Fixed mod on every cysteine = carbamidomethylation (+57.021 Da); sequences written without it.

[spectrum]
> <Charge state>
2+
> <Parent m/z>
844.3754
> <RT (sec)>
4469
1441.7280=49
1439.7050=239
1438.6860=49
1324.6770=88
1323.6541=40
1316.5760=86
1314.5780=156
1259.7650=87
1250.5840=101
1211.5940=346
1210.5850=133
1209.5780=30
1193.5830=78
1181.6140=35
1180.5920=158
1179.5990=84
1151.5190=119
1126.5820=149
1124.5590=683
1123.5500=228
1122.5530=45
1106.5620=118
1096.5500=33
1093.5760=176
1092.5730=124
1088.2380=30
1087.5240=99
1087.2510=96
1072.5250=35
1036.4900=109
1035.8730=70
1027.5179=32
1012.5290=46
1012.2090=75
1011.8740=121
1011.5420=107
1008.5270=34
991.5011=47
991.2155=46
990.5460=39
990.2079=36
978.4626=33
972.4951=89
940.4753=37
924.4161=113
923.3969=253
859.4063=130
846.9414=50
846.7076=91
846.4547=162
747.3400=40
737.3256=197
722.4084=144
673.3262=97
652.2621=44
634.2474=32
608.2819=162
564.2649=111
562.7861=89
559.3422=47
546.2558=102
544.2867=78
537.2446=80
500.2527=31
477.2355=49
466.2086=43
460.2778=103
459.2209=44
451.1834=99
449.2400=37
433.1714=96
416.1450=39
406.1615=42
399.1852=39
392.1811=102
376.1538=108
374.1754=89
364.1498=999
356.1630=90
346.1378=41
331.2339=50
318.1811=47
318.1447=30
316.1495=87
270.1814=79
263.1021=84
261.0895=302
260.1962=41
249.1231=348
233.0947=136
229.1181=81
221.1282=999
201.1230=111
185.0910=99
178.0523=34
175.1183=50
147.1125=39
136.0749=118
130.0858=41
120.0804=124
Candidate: EMIYDLWEAASGM[Oxidation]R (secure)
Monoisotopic mass: 1686.7382 Da
Precursor mass error: -1.1 ppm
Backbone bonds with an ion: 10 of 13
Source protein: NAD(P)H-quinone oxidoreductase subunit H (ndhH, P27724)
Residues: 139-152
Order not fixed by the main ion series: E1-M2, S11-M13
Fragment ions: imm Y 136.0749 | y1 175.1183 | a2 233.0947 | b2 261.0895 | b3-H2O 356.1630 | b3 374.1754 | y4 466.2086 | b4 537.2446 | y6-CH4SO 544.2867 | y6 608.2819 | b5-H2O 634.2474 | b5 652.2621 | y7-CH4SO 673.3262 | y7 737.3256 | b6-H2O 747.3400 | y8-CH4SO 859.4063 | y8 923.3969 | y9-CH4SO 972.4951 | y9 1036.4900 | y10-CH4SO 1087.5240 | b9 1151.5190 | y11-CH4SO 1250.5840 | y11 1314.5780

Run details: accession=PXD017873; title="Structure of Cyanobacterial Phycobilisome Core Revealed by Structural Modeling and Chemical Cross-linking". This one is from Synechocystis sp. PCC 6803 substr. GT-S. The sample: treatment: BS3 chemical cross-linking. Digestion enzyme: trypsin. Measurements were performed with Q Exactive HF as the instrument.